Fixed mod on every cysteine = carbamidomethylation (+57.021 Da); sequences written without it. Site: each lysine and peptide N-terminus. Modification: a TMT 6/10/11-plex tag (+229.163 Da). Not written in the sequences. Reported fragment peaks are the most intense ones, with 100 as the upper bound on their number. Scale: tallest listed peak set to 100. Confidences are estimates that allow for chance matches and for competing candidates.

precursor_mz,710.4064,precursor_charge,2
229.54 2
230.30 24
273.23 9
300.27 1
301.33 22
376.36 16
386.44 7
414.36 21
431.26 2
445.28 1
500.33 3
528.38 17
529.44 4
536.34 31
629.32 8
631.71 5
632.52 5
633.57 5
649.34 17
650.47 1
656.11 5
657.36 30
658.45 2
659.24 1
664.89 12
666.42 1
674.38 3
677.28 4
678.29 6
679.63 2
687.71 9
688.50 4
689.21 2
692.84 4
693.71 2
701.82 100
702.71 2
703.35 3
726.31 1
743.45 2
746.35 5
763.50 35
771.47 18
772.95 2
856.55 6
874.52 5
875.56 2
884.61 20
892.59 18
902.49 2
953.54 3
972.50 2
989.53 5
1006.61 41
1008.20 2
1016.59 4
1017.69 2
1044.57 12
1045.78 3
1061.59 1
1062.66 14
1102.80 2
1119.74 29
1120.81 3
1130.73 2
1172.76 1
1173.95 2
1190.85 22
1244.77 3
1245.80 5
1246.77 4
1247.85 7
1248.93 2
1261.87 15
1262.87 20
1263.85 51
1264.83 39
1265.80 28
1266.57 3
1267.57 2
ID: ALNENLCK
Assignment confidence: 99%
Competing matches: none found
Modified residues: only the fixed ones
Elemental formula: C55[13C]8H108N14[15N]2O18S
Calculated mass: 1418.7957 Da
Mass error: +1.8 ppm
Intensity explained: 58%
Order taken from the database: none
Fragment annotation: 273.23 [a1] | 301.33 [b1] | 376.36 [y1] | 386.44 [a2] | 414.36 [b2] | 500.33 [a3] | 528.38 [b3] | 529.44 [b3 iso1] | 536.34 [y2] | 632.52 [y3-NH3] | 649.34 [y3] | 650.47 [y3 iso1] | 657.36 [b4] | 658.45 [b4 iso1] | 701.82 [p-H2O++] | 743.45 [a5] | 763.50 [y4] | 771.47 [b5] | 856.55 [a6] | 874.52 [y5-H2O] | 884.61 [b6] | 892.59 [y5] | 989.53 [y6-NH3] | 1006.61 [y6] | 1016.59 [a7] | 1044.57 [b7] | 1119.74 [y7] | 1120.81 [y7 iso1]

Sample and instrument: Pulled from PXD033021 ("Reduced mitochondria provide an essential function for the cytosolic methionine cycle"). Organism of origin: Paratrimastix pyriformis. Protein digestion was performed with trypsin. Measured on Orbitrap Fusion (CID). The fragment scans are low resolution (about ±0.5 m/z).